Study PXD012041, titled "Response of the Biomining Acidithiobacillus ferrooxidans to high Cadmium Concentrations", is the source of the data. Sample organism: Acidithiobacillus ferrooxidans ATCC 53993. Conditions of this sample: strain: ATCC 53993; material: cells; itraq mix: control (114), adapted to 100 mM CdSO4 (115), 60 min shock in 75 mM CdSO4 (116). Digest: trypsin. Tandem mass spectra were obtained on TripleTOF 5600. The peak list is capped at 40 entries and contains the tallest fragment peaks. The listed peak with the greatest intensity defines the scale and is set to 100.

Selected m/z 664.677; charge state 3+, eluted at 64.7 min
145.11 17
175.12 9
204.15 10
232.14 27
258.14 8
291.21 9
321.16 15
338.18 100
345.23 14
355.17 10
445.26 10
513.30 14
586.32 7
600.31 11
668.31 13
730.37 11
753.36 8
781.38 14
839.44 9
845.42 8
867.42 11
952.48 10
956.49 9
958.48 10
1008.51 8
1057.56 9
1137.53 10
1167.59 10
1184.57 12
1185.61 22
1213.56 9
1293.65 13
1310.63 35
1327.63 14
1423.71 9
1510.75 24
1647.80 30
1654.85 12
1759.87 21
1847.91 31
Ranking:
* [+144.1021]-SLPAADREQVLQSDYR [fairly high, 90%]
Modified residues: an iTRAQ 4-plex tag on the N-terminus | Intensity explained: 40% | From protein: Glycosyltransferase family 1 protein (DN052_11295, A0A2W1K313) | Protein positions: 138-153 | Species: Acidithiobacillus ferrooxidans | Measured neutral mass: 1991.009 Da
Peaks accounted for: y2 338.18, y14 1647.80, b1 232.14, y2-NH3 321.16, b2 345.23, y6 781.38, y10 1293.65, b14 1654.85, a1 204.15, y1 175.12, y8 1008.51